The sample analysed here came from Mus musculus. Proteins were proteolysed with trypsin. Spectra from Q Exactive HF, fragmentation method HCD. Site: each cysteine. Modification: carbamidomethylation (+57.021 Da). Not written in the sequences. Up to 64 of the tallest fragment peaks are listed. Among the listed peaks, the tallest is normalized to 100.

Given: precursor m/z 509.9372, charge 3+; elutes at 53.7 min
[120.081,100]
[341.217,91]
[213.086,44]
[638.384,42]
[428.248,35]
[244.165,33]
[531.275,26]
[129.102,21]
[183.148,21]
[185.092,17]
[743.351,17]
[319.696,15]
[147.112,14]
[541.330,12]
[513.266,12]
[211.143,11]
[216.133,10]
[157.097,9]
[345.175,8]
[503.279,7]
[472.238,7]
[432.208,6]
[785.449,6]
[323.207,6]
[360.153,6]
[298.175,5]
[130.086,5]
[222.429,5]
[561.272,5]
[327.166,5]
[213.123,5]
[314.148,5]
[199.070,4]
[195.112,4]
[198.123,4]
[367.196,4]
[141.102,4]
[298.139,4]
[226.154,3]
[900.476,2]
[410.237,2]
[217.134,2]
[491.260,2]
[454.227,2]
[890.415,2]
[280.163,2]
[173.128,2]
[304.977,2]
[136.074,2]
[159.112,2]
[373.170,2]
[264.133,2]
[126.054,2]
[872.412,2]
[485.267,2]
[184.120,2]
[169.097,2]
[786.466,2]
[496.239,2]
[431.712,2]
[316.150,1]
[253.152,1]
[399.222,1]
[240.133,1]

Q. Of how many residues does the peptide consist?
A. 14 residues in total.

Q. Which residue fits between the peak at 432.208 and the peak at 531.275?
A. A difference of 99.067 is observed; it matches valine (V), residue mass 99.068.

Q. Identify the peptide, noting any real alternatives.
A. SKESVPDFPLSPPK
Posterior probability: 99%
Not ruled out: n/a

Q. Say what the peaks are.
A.
120.081  immonium F
129.102  y1-H2O
130.086  y1-NH3
147.112  y1
157.097  int SP-CO
183.148  int PL-CO
185.092  int SP
195.112  int PP
198.123  b2-H2O
211.143  int PL
213.086  int PD
216.133  b2
226.154  y2-H2O
244.165  y2
280.163  int PLS-H2O
298.139  int ESV-H2O
298.175  int PLS
316.150  int ESV
319.696  y6++
323.207  y3-H2O
327.166  b3-H2O
341.217  y3
345.175  b3
360.153  int PDF
410.237  y4-H2O
428.248  y4
432.208  b4
503.279  a5
513.266  b5-H2O
531.275  b5
541.330  y5
638.384  y6
743.351  b7
785.449  y7
872.412  b8-H2O
890.415  b8
900.476  y8

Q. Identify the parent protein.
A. Stathmin (Stmn1, P54227), residues 28 to 41.

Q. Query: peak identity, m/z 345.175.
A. At m/z 345.175 the ion is b3, which denotes the first 3 residues (SKE), charge 1+.

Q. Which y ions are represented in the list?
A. y1, y2, y3, y4, y5, y6, y7 and y8.